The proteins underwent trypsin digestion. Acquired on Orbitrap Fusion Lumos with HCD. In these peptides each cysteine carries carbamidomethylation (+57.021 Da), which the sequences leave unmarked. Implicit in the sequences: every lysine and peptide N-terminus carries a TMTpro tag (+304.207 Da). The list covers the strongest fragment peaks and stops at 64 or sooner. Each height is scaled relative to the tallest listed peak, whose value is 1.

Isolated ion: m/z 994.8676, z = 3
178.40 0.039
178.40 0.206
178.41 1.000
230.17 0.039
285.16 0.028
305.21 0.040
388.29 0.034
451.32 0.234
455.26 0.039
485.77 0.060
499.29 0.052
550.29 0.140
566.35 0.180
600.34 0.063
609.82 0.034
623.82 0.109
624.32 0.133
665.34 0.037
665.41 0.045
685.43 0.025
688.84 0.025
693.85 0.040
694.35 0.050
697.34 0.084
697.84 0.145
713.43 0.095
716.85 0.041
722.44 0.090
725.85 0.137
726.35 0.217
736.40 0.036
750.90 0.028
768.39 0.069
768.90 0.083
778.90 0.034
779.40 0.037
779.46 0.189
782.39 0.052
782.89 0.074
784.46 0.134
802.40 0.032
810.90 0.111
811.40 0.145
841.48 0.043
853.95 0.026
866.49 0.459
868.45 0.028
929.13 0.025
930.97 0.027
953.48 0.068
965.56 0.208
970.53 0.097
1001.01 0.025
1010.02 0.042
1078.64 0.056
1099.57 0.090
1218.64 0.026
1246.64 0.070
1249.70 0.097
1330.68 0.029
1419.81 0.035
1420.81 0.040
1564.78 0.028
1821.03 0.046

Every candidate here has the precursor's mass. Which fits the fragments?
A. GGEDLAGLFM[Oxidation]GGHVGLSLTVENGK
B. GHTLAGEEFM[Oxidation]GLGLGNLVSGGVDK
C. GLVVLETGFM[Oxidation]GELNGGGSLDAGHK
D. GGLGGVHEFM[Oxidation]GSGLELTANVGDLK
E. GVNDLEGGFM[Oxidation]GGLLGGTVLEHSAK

Choice B (GHTLAGEEFM[Oxidation]GLGLGNLVSGGVDK). Matches (b and y ions) = 3 for A, 25 for B, 1 for C, 1 for D and 1 for E.

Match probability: 99%
Labelled peaks: 451.32 y1 | 566.35 y2 | 665.41 y3 | 722.44 y4 | 779.46 y5 | 866.49 y6 | 965.56 y7 | 1078.64 y8 | 1249.70 y10 | 1419.81 y12 | 499.29 b2 | 600.34 b3 | 713.43 b4 | 784.46 b5 | 841.48 b6 | 970.53 b7 | 485.77 b7++ | 1099.57 b8 | 550.29 b8++ | 1246.64 b9 | 623.82 b9++ | 697.34 b10++ | 725.85 b11++ | 782.39 b12++ | 810.90 b13++ | 716.85 b11-H2O++ | 1001.01 b17-NH3++ | 685.43 a4 | 1218.64 a9 | 285.16 internal LGN | 305.21 whole tag | 624.32 b9++ isotope | 726.35 b11++ isotope | 782.89 b12++ isotope | 811.40 b13++ isotope | 1420.81 y12 isotope